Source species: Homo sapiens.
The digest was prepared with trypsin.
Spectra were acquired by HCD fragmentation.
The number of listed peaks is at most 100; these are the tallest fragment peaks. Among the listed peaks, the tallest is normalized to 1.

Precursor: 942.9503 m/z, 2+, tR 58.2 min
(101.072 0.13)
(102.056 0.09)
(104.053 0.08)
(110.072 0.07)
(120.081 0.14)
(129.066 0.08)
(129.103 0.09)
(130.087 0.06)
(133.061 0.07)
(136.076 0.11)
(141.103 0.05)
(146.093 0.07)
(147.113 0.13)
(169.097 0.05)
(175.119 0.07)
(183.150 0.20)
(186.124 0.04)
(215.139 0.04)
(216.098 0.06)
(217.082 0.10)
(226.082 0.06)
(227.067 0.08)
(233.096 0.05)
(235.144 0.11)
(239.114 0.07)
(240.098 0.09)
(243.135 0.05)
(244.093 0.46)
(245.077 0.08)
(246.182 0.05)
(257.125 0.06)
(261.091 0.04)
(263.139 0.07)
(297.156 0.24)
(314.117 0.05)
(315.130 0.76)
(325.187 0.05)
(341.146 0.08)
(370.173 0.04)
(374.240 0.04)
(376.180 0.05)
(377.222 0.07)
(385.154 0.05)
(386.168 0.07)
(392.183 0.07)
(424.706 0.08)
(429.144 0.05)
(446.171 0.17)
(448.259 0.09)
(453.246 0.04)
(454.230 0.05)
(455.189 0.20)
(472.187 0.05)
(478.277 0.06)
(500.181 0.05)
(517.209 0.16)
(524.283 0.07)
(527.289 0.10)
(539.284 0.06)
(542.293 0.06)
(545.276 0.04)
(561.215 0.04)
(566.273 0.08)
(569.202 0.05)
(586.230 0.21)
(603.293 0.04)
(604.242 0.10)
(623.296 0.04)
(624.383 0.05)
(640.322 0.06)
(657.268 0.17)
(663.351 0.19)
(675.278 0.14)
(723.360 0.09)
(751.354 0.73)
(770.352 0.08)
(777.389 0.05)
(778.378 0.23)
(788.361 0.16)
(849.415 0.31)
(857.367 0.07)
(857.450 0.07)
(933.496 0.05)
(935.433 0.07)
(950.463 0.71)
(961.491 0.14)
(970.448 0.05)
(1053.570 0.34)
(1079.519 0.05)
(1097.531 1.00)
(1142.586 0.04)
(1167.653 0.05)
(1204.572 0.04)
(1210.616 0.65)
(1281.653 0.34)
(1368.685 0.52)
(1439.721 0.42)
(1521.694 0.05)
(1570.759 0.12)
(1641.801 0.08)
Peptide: DQAMASALFTADSQAMVK
Chance of being right: 0.99
Calculated monoisotopic mass: 1883.8757 Da
Error: +5.5 ppm
Intensity explained: 61%
From protein: Zinc finger protein with KRAB and SCAN domains 1 (ZKSCAN1, P17029)
Location: 211-228
Order not shown by the fragments: D1-Q2, S13-Q14
Fragment matches:
* 101.072 = imm Q
* 104.053 = imm M
* 120.081 = imm F
* 129.103 = y1-H2O
* 130.087 = y1-NH3
* 147.113 = y1
* 216.098 = a2
* 226.082 = b2-H2O
* 227.067 = b2-NH3
* 244.093 = b2
* 246.182 = y2
* 315.130 = b3
* 377.222 = y3
* 429.144 = b4-NH3
* 446.171 = b4
* 448.259 = y4
* 500.181 = b5-NH3
* 517.209 = b5
* 586.230 = b6-H2O
* 604.242 = b6
* 657.268 = b7-H2O
* 663.351 = y6
* 675.278 = b7
* 770.352 = b8-H2O
* 778.378 = y7
* 788.361 = b8
* 849.415 = y8
* 935.433 = b9
* 950.463 = y9
* 1079.519 = y10-H2O
* 1097.531 = y10
* 1210.616 = y11
* 1281.653 = y12
* 1368.685 = y13
* 1439.721 = y14
* 1570.759 = y15
* 1641.801 = y16